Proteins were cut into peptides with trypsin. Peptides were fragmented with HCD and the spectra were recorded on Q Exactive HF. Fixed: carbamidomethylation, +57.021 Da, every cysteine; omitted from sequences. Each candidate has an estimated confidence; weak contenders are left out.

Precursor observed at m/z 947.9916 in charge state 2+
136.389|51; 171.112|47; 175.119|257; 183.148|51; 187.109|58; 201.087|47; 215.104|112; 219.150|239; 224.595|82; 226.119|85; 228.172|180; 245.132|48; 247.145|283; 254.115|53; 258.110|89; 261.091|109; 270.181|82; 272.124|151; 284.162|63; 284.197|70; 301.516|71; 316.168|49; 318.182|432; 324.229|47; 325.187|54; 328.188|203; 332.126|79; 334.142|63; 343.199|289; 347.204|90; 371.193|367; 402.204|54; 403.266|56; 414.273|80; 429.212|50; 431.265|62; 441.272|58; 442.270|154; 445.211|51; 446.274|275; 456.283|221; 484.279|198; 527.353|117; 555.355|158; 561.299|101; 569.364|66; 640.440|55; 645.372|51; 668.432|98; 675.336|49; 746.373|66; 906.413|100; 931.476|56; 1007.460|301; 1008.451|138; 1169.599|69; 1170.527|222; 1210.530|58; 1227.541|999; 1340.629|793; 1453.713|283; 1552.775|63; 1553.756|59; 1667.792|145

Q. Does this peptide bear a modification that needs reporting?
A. No reportable modification.

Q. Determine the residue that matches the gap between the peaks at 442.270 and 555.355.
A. A difference of 113.085 is observed; it matches leucine or isoleucine (L/I), residue mass 113.084.

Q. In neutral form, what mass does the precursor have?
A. First m/z − 1.00728, then × 2: 1893.969 Da.

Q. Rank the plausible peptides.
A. VKDVILGYTCANDVTAR
Assignment confidence: almost certain

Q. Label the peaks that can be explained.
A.
y1	175.12
y3	347.20
y4	446.27
y5	561.30
y6	675.34
y7	746.37
y8	906.41
y9	1007.46
y10	1170.53
y11	1227.54
y12	1340.63
y13	1453.71
y14	1552.78
y15	1667.79
b2	228.17
b3	343.20
b4	442.27
b5	555.36
b6	668.43
y11-NH3	1210.53
b3-H2O	325.19
a4	414.27
a5	527.35
a6	640.44
int(LG)	171.11
int(DV-CO)	187.11
int(DV)	215.10
int(ILG)	284.20
int(DVI)	328.19
int(DVIL)	441.27
int(KDVI)	456.28

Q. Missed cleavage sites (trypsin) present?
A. Missed cleavages: 1; C-terminal to K2.

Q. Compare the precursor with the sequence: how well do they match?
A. The theoretical m/z is 947.9882, which gives an error of +3.6 ppm.

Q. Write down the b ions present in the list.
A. b2, b3, b4, b5 and b6.

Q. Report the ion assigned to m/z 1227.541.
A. m/z: 1227.541 | Ion: y11 | Description: the last 11 residues (GYTCANDVTAR), charge 1+